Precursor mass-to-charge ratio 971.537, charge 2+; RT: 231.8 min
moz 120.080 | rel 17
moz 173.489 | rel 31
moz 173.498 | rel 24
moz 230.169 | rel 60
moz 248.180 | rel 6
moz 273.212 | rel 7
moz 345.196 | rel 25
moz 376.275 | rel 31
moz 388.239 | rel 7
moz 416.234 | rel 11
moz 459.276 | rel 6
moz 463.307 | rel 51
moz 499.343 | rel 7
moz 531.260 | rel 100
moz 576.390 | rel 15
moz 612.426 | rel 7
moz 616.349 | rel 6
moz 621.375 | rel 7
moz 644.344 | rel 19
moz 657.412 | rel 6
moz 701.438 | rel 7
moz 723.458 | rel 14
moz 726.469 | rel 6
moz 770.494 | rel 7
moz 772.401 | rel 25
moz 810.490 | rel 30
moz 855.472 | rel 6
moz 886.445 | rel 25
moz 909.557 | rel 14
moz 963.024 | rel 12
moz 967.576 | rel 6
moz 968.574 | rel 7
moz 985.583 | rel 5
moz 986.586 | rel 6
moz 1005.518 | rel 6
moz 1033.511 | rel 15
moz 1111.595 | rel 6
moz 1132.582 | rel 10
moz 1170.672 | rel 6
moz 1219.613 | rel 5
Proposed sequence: [TMT6plex]-DADIQNFVSFISK[TMT6plex] [confident]
Elemental formula: C83[13C]8H142N18[15N]2O26 | Calculated monoisotopic mass: 1941.0613 Da | Residues whose order the peaks leave open: none
Fragment ions:
moz 120.080 | rel 17 | id imm. F
moz 173.489 | rel 31 | id n/a
moz 173.498 | rel 24 | id n/a
moz 230.169 | rel 60 | id intact tag
moz 248.180 | rel 6 | id n/a
moz 273.212 | rel 7 | id n/a
moz 345.196 | rel 25 | id b1
moz 376.275 | rel 31 | id y1
moz 388.239 | rel 7 | id a2
moz 416.234 | rel 11 | id b2
moz 459.276 | rel 6 | id n/a
moz 463.307 | rel 51 | id y2
moz 499.343 | rel 7 | id n/a
moz 531.260 | rel 100 | id b3
moz 576.390 | rel 15 | id y3
moz 612.426 | rel 7 | id n/a
moz 616.349 | rel 6 | id a4
moz 621.375 | rel 7 | id n/a
moz 644.344 | rel 19 | id b4
moz 657.412 | rel 6 | id n/a
moz 701.438 | rel 7 | id n/a
moz 723.458 | rel 14 | id y4
moz 726.469 | rel 6 | id n/a
moz 770.494 | rel 7 | id n/a
moz 772.401 | rel 25 | id b5
moz 810.490 | rel 30 | id y5
moz 855.472 | rel 6 | id n/a
moz 886.445 | rel 25 | id b6
moz 909.557 | rel 14 | id y6
moz 963.024 | rel 12 | id p-17^2
moz 967.576 | rel 6 | id n/a
moz 968.574 | rel 7 | id n/a
moz 985.583 | rel 5 | id n/a
moz 986.586 | rel 6 | id n/a
moz 1005.518 | rel 6 | id a7
moz 1033.511 | rel 15 | id b7
moz 1111.595 | rel 6 | id n/a
moz 1132.582 | rel 10 | id b8
moz 1170.672 | rel 6 | id y8
moz 1219.613 | rel 5 | id b9

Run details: organism=Sus scrofa domesticus. Sample details: strain: Large White; material: myocardial tissue. Enzyme: trypsin. These are HCD spectra acquired on Orbitrap Fusion.